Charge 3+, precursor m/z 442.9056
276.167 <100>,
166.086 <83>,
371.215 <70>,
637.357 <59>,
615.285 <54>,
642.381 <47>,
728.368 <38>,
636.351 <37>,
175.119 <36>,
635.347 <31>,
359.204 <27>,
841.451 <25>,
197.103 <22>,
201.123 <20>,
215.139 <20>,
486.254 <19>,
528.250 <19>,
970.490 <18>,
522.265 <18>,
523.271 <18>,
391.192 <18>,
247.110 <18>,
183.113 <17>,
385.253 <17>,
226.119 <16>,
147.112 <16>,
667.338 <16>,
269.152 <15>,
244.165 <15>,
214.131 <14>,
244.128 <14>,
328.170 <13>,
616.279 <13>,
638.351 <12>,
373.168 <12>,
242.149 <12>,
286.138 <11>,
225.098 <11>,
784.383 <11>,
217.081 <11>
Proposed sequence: IDKEIISHDTR
Confidence in the match: near certain, 99%
Other possibilities: none
Mods: none | Chemical formula: C56H95N17O20 | Explained intensity: 35% | Measured neutral mass: 1325.695 Da | Peptide ends: one end was not made by the enzyme | Order taken from the database: I1-K3
Fragment ions:
ion	m/z
y1	175.119
y2	276.167
y3	391.192
y4	528.250
y5	615.285
y6	728.368
y7	841.451
y8	970.490
b4	486.254
a2	201.123
int(DKE)	373.168

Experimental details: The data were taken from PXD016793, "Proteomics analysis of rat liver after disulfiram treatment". This one is from Rattus norvegicus. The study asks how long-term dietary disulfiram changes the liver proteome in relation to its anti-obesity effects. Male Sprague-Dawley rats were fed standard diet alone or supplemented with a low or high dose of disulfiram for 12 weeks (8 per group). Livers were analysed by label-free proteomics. Conditions of this sample: strain: Sprague-Dawley; material: liver; treatment: disulfiram; dose: 100 mg/kg body weight; medium: standard diet; time: 12 weeks. Cleaved with trypsin. Spectra were recorded on Q Exactive using HCD fragmentation.